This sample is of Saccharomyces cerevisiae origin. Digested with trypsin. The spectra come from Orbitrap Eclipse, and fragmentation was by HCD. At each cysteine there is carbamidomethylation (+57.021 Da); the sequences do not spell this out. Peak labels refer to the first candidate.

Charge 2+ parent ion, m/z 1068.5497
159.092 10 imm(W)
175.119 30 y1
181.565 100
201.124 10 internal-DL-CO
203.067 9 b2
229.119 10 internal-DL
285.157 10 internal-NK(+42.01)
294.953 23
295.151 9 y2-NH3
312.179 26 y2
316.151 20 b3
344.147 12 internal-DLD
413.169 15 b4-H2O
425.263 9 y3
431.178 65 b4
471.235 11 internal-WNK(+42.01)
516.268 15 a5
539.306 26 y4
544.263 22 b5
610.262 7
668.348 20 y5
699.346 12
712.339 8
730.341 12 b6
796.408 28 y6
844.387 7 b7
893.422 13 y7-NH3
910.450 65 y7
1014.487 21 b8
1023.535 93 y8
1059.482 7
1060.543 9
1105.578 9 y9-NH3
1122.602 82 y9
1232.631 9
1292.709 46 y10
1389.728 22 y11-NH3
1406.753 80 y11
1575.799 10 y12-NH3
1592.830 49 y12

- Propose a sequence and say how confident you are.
  1. SDLDLWNK(+42.01)VLNQENIHR: 99%

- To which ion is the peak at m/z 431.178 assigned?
  That peak, m/z 431.178, is b4: the first 4 residues (SDLD), charge 1+.

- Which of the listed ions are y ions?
  y1, y2, y3, y4, y5, y6, y7, y8, y9, y10, y11 and y12.

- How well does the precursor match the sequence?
  Since the calculated m/z is 1068.5453, the error works out to +4.2 ppm.

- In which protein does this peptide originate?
  Clathrin heavy chain (CHC1, P22137), residues 957 to 973.